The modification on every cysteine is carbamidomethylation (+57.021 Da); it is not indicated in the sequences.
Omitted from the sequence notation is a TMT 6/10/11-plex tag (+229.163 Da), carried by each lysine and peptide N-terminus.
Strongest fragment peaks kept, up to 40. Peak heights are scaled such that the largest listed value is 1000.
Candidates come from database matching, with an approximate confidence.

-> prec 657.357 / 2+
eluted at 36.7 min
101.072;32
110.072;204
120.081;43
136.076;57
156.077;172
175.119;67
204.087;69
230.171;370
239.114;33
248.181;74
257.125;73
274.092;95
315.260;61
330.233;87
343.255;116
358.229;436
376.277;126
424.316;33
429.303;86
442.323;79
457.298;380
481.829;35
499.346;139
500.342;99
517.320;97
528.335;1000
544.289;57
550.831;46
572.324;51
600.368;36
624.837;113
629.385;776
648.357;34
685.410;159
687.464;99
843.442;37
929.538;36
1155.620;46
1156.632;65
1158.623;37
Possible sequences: {"SSLPAPFQTH": "leaning, 80%", "anything else": "doubtful, 20%"}
Annotated peaks:
imm Q	101.07
imm H	110.07
imm F	120.08
y1	156.08
tag ion	230.17
y2-H2O	239.11
y2	257.13
b3	517.32
prec-H2O^2	648.36
b5	685.41
b7	929.54

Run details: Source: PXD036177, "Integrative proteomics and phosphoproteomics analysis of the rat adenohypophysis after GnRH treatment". Organism of origin: Rattus norvegicus. Experimental condition: material: adenohypophysis; multiplexed conditions: negative control and GnRH (gonadorelin) treated. Proteolysis: trypsin. Run on Q Exactive HF, fragmented with HCD.